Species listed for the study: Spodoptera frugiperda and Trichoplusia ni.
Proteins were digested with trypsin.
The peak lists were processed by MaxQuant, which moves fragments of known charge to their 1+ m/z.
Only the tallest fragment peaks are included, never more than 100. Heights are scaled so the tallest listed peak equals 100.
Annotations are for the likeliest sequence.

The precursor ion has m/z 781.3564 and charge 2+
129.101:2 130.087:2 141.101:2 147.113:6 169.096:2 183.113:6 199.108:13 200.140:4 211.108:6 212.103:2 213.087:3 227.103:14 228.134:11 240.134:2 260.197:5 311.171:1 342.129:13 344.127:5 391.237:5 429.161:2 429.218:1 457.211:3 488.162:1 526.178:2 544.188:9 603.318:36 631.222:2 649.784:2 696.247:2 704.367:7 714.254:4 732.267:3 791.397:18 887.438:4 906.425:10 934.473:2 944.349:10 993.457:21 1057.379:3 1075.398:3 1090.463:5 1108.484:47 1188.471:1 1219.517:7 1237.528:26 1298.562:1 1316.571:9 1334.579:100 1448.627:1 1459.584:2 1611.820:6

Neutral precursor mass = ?
In daltons, 1560.698, from (m/z − 1.00728) × 2.

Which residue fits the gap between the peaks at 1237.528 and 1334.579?
The separation is 97.051, consistent with proline (P) at residue mass 97.053.

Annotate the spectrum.
129.101 [y1-H2O] | 130.087 [y1-NH3] | 147.113 [y1] | 199.108 [int(TP)] | 200.140 [a2] | 211.108 [b2-NH3] | 212.103 [int(NP)] | 213.087 [int(PD)] | 227.103 [int(PE)] | 228.134 [b2] | 260.197 [y2] | 342.129 [int(PED)] | 344.127 [int(PDM)] | 391.237 [y3] | 429.161 [int(PEDS)] | 457.211 [int(PDML)] | 544.188 [int(PEDSD)] | 603.318 [y5] | 631.222 [int(PEDSDS)] | 704.367 [y6] | 791.397 [y7] | 906.425 [y8] | 993.457 [y9] | 1090.463 [y10-H2O] | 1108.484 [y10] | 1219.517 [y11-H2O] | 1237.528 [y11] | 1316.571 [y12-H2O] | 1334.579 [y12] | 1448.627 [y13]

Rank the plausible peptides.
INPEDSDSTPDMLK, 0.99

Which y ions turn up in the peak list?
y1, y2, y3, y5, y6, y7, y8, y9, y10, y11, y12 and y13.

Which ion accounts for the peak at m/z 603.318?
m/z 603.318 corresponds to y5, i.e. the last 5 residues (PDMLK), charge 1+.

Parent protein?
Uncharacterized protein LOC113493835 (LOC113493835, A0A7E5VHI4, Trichoplusia ni), residues 373 to 386.

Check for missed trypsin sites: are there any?
No site was missed.